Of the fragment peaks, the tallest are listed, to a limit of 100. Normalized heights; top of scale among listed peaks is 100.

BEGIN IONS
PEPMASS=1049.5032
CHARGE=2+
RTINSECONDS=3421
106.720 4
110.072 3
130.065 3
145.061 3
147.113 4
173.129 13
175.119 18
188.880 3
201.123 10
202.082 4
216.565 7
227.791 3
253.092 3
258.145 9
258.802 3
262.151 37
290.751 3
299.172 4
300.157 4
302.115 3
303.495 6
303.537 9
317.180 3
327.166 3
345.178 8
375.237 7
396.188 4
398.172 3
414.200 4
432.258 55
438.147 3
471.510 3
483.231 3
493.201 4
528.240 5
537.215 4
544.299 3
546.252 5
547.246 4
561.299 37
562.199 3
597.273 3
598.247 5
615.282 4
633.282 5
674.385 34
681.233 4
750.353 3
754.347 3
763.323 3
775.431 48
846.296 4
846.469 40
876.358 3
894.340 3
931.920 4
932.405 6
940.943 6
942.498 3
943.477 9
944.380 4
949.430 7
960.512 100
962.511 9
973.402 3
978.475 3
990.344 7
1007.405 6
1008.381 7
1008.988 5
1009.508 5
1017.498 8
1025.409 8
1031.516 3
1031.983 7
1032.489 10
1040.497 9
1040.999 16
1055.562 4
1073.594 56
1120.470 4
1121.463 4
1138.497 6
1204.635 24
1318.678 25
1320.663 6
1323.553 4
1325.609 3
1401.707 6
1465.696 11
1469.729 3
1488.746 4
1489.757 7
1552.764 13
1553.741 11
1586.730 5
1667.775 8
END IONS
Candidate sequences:
- SLGSSNSM[Oxidation]NMINATLEGLSR, probability 0.99
Formula: C83H144N26O33S2
Error: +4.2 ppm
Matched intensity: 76%
Bond coverage: 17 of 19
Protein: Small ribosomal subunit protein uS5 (rpsE, A0ABT6TC60)
Marked peaks:
  960.51 y9
  1073.59 y10
  432.26 y4
  775.43 y7
  846.47 y8
  561.30 y5
  262.15 y2
  674.39 y6
  1318.68 y12
  1204.64 y11
  175.12 y1
  1041.00 precursor-NH3++
  173.13 a2
  1552.76 y14
  1465.70 y13
  201.12 b2
  258.15 b3
  1040.50 precursor-H2O++
  943.48 y9-NH3
  1017.50 precursor-CH4SO++
  345.18 b4
  1025.41 b10
  1008.38 b10-NH3
  949.43 y18++
  1489.76 y14-CH4SO isotope
  375.24 y3
  1138.50 b11
  1401.71 y13-CH4SO
  1007.41 b10-H2O
  633.28 b7
  546.25 b6
  528.24 b6-H2O
  1121.46 b11-NH3
  1488.75 y14-CH4SO
  1120.47 b11-H2O
  1323.55 b13
  299.17 internal-INA
  202.08 internal-SN
  615.28 b7-H2O
  300.16 internal-LEG
  414.20 b5-H2O
  876.36 b9-H2O
  942.50 y9-H2O
  327.17 b4-H2O
  145.06 internal-GS
  317.18 a4

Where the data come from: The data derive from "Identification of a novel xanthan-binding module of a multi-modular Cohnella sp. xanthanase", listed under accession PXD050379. Species: Cohnella sp. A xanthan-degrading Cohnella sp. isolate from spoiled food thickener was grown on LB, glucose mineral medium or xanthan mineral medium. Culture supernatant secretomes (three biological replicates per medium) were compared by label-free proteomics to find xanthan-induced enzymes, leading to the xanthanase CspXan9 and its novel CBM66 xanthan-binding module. Culture supernatants in LDS buffer, short NuPAGE run, in-gel trypsin digestion; nanoLC C18 110 min gradient on Q Exactive HF-X, positive DDA HCD; MaxQuant LFQ. The sample: strain: 56 VKM B-36720; genome: JAZDQE000000000; material: culture supernatant (secretome); extract: in-gel tryptic digest. Proteins were cut into peptides with trypsin. Precursors were fragmented using HCD.